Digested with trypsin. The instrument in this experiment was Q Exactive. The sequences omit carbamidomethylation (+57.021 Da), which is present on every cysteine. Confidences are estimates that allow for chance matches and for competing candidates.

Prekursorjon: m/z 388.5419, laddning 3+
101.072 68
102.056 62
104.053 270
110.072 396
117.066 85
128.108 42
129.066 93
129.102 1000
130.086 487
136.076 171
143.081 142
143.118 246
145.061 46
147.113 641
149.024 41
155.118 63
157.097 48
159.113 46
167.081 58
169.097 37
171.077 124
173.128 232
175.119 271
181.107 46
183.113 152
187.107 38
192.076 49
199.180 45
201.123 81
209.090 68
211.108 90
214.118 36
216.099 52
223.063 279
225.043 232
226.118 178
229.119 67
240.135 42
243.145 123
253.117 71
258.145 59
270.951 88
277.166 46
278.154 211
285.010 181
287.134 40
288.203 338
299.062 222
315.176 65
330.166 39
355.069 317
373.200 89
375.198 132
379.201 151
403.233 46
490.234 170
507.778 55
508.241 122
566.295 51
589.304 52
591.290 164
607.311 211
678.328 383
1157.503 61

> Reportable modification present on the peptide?
No, none to report.

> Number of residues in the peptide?
The peptide is 10 residues long.

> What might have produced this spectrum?
- NTVNKVETMK: 99%

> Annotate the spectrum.
imm. E 102.056 | imm. M 104.053 | y(1)-H2O 129.102 | y(1)-NH3 130.086 | y(1) 147.113 | b(2) 216.099 | y(2) 278.154 | internal VET 330.166 | y(3) 379.201 | y(4)-H2O 490.234 | y(4) 508.241 | y(5)-H2O 589.304 | y(5) 607.311

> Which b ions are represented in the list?
b2.